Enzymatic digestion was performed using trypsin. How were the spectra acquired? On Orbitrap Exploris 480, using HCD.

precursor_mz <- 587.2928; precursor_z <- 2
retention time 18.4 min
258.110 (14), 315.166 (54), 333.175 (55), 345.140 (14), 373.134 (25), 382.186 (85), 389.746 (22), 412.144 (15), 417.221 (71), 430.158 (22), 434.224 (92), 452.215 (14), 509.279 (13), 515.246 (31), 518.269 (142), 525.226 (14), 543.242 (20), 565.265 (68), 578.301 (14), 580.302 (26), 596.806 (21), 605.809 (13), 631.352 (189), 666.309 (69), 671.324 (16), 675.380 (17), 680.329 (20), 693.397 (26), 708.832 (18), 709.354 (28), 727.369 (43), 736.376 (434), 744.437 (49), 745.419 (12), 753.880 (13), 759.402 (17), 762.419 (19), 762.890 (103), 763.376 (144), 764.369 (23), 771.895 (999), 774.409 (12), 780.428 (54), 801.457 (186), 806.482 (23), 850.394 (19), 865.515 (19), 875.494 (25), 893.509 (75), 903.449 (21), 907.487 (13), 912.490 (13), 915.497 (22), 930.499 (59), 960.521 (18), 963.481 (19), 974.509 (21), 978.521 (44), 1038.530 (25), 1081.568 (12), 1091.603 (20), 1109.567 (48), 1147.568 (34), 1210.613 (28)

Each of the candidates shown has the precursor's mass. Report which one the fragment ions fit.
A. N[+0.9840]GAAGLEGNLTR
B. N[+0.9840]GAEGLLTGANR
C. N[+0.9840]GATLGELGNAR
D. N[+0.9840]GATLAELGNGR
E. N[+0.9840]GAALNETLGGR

The answer is B, N[+0.9840]GAEGLLTGANR. A count of matched b and y ions gives 1 for A, 9 for B, 4 for C, 2 for D and 1 for E.

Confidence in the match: probable
Ions assigned: 631.35 y6, 801.46 y8, 518.27 y5, 417.22 y4, 930.50 y9, 744.44 y7, 515.25 a6, 373.13 b4, 430.16 b5, 543.24 b6, 412.14 b5-H2O, 258.11 internal GAE, 345.14 a4, 525.23 b6-H2O, 912.49 y9-H2O